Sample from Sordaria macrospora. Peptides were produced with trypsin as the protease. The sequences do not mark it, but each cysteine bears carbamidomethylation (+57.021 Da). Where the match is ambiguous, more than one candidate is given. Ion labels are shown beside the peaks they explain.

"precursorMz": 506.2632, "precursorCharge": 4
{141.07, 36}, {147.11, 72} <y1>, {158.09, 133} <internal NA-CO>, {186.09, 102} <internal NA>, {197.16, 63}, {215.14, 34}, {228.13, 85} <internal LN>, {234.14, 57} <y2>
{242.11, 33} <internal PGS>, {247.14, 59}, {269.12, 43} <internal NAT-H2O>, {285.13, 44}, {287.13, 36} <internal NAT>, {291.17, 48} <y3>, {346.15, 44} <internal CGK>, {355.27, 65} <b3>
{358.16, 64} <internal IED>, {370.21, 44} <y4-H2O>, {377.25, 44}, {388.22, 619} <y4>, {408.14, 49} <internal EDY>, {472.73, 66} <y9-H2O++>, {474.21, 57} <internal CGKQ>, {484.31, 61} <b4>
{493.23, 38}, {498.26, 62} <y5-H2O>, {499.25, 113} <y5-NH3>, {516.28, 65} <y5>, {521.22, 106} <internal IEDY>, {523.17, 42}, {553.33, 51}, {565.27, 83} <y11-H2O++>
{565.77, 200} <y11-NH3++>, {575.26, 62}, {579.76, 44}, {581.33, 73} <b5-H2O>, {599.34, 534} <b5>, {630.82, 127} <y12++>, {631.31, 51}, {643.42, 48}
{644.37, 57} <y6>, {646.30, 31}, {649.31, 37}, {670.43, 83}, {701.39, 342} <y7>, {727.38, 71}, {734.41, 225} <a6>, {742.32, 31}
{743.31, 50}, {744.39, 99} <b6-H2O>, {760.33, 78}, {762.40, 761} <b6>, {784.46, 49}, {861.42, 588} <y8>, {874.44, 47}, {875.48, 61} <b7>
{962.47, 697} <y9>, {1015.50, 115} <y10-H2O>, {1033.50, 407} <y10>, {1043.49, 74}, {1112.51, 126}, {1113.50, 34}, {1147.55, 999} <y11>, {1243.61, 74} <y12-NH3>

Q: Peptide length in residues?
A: Residue count: 18.

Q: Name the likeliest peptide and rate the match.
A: KIIEDYLNATCGKQPGSK
Chance of being right: 0.99

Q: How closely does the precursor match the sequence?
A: From the calculated m/z, 506.2636, an error of -0.7 ppm follows.